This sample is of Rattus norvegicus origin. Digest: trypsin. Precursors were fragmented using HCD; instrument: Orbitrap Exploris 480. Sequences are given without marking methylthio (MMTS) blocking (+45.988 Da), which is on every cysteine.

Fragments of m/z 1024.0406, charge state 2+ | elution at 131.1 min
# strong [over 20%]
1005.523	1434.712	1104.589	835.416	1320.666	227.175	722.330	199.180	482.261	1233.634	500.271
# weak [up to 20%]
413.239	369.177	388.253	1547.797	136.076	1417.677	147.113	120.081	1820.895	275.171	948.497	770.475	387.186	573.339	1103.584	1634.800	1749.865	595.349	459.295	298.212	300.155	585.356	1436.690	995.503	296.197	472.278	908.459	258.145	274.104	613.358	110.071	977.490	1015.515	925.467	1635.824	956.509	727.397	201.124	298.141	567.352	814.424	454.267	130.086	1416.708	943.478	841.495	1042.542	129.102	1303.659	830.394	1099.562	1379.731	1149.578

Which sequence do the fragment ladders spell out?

Taking the precursor at m/z 1024.0406 with its charge of 2+, we get a neutral mass of 2046.067 Da.

In the y series, reading runs from the C-terminus and begins at water plus a proton (19.018):
y1 147.113: +128.095 = K
y2 275.171: +128.058 = Q
y3 388.253: +113.082 = L/I
y4 459.295: +71.042 = A
y5 573.339: +114.044 = N
y6 722.330: +148.991 = C(+45.99)
y7 835.416: +113.086 = L/I
y8 948.497: +113.081 = L/I
y9 1005.523: +57.026 = G
y10 1104.589: +99.066 = V
y11 1233.634: +129.045 = E
y12 1320.666: +87.032 = S
y13 1434.712: +114.046 = N
y14 1547.797: +113.085 = L/I
y16 1749.865: +202.068 = maybe A + M, or D + S; order not shown
y17 1820.895: +71.030 = A
What is left from the last y ion to MH+: 226.18 = maybe L/I + L/I

b ions in order from the N-terminus, measured from a proton (1.007):
b2 227.175: +226.168 = maybe L/I + L/I
b3 298.212: +71.037 = A
b4 413.239: +115.027 = D
b5 500.271: +87.032 = S
b6 613.358: +113.087 = L/I
b7 727.397: +114.039 = N
b8 814.424: +87.027 = S
b9 943.478: +129.054 = E
b10 1042.542: +99.064 = V
b11 1099.562: +57.020 = G

Result: <gap 226.168>ADSLNSEVGLLCNALQK, incomplete where a mass is shown. Any L could be I.

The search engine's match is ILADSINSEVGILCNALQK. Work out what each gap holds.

226.168 = IL (calculated 226.168)
The whole peptide comes to 2046.049 Da, against 2046.067 measured.

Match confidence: confident
Marked peaks:
mz,ion
129.10,y(1)-H2O
130.09,y(1)-NH3
147.11,y(1)
199.18,a(2)
201.12,internal SI
227.18,b(2)
258.15,y(2)-NH3
274.10,internal ADS
275.17,y(2)
298.21,b(3)
300.16,internal LAD
387.19,internal LADS
388.25,y(3)
413.24,b(4)
459.30,y(4)
472.28,a(5)
482.26,b(5)-H2O
500.27,b(5)
573.34,y(5)
585.36,a(6)
595.35,b(6)-H2O
613.36,b(6)
722.33,y(6)
727.40,b(7)
814.42,b(8)
835.42,y(7)
925.47,b(9)-H2O
943.48,b(9)
948.50,y(8)
1005.52,y(9)
1015.52,prec-NH3^2
1042.54,b(10)
1099.56,b(11)
1104.59,y(10)
1233.63,y(11)
1303.66,y(12)-NH3
1320.67,y(12)
1416.71,y(13)-H2O
1417.68,y(13)-NH3
1434.71,y(13)
1547.80,y(14)
1634.80,y(15)
1749.87,y(16)
1820.90,y(17)